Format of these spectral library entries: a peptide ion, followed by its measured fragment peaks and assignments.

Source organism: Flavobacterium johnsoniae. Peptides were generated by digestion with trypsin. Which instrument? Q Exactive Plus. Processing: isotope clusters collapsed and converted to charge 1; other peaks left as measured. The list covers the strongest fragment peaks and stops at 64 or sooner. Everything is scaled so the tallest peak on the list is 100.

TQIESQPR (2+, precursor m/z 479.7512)
(70.03,5)
(70.69,5)
(70.70,8)
(74.06,23) a1
(79.34,4)
(84.05,6) imm E-H2O
(84.08,16)
(86.10,18) imm L/I
(90.43,5)
(91.35,5)
(106.07,18)
(119.08,42)
(129.10,25)
(130.09,6)
(136.08,14)
(147.11,13)
(175.12,5) y1
(195.08,18)
(210.55,5)
(212.10,6) b2-H2O
(230.11,51) b2
(244.09,6)
(251.10,48)
(272.17,6) y2
(287.66,6)
(404.46,5)
(422.71,12)
(487.26,18) y4
(616.30,33) y5
(681.36,21)
(727.55,6)
(729.39,100) y6
(840.43,6) y7-NH3
(864.43,6)
Confidence: 99%

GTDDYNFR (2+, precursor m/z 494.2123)
(69.05,5)
(70.07,62)
(70.41,28)
(72.08,29)
(74.06,15) imm T
(81.64,4)
(84.04,14)
(84.08,48)
(86.06,17)
(86.10,100)
(87.06,8) imm N
(88.04,11) imm D
(101.07,11)
(110.07,14)
(113.07,23)
(115.05,5)
(120.08,27) imm F
(129.10,50)
(130.09,16)
(130.58,5)
(131.08,47) a2
(136.08,43) imm Y
(141.07,25) b2-H2O
(147.11,29)
(155.08,6)
(159.08,27) b2
(167.12,7)
(175.12,25) y1
(187.14,23)
(201.70,5)
(207.42,5)
(215.14,21)
(218.77,5)
(243.13,7)
(256.09,12) b3-H2O
(322.19,13) y2
(338.10,5)
(370.02,7)
(436.23,19) y3
(476.28,6)
(599.29,42) y4
(714.32,26) y5
(829.35,86) y6
(857.26,6)
(885.26,6)
(1016.48,6)
Confidence: 99%

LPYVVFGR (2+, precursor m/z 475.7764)
(70.07,98) imm P
(72.08,27) imm V
(84.04,14)
(84.08,28)
(86.10,100) imm L/I
(89.06,70)
(91.06,33)
(101.07,14)
(120.08,35) imm F
(130.09,15)
(131.07,10)
(133.09,58)
(136.08,37) imm Y
(167.05,11)
(172.24,9)
(177.11,22)
(183.15,33) a2
(211.14,17) b2
(233.13,43) PY-CO internal
(235.14,30)
(239.09,23)
(261.12,55) PY internal
(263.14,9)
(273.50,13)
(277.40,10)
(299.06,12)
(419.23,37) y7 2+
(457.16,10)
(478.28,71) y4
(577.35,71) y5
(740.41,87) y6
(799.49,11)
(837.46,30) y7
(886.24,12)
Confidence: 99%